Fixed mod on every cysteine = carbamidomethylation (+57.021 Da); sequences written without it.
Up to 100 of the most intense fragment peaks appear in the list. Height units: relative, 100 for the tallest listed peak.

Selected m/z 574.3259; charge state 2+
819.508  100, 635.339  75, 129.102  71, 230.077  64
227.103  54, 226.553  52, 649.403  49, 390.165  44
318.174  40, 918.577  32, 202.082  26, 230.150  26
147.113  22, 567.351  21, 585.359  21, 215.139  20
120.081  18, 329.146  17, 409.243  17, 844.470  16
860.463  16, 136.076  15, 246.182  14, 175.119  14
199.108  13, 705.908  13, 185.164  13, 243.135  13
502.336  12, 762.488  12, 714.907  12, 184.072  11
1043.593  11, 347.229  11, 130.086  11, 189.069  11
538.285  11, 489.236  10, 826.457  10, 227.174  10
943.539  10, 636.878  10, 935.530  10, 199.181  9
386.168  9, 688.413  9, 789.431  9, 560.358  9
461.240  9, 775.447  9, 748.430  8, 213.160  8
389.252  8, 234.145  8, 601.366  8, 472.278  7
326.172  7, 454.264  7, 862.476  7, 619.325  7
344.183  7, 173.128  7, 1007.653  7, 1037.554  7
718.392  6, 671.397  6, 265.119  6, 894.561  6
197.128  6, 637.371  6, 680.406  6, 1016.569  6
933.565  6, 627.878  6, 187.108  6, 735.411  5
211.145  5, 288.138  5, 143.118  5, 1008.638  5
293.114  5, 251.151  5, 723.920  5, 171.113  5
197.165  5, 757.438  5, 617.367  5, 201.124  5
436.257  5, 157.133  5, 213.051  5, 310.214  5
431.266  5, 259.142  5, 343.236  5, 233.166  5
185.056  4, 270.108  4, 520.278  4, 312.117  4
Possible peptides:
1. NDVGIFIITR: 99%
PTMs: none | Protein's organism: Fervidobacterium pennivorans | Observed mass: 1146.637 Da
Fragment assignments: 819.508 (y7), 230.077 (b2), 649.403 (y5), 918.577 (y8), 202.082 (a2), 120.081 (Imm-F), 329.146 (b3), 175.119 (y1), 502.336 (y4), 762.488 (y6), 386.168 (b4), 389.252 (y3), 1016.569 (y9-NH3), 213.051 (b2-NH3), 431.266 (internal-GIFI), 259.142 (y2-NH3), 312.117 (b3-NH3)
Likely interfering peptide: MGVAAVEALMR, 2+, precursor 574.30. Ions: 189.069 (b2), 288.138 (b3), 619.325 (y5), 718.392 (y6), 789.431 (y7), 860.463 (y8)

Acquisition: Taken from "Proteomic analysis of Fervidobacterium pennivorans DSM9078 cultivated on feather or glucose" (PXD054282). The specimen is from Fervidobacterium pennivorans DSM 9078. Sample conditions: strain: DSM 9078; genome: CP003260. The digest was prepared with trypsin. Spectra were acquired on Orbitrap Exploris 480.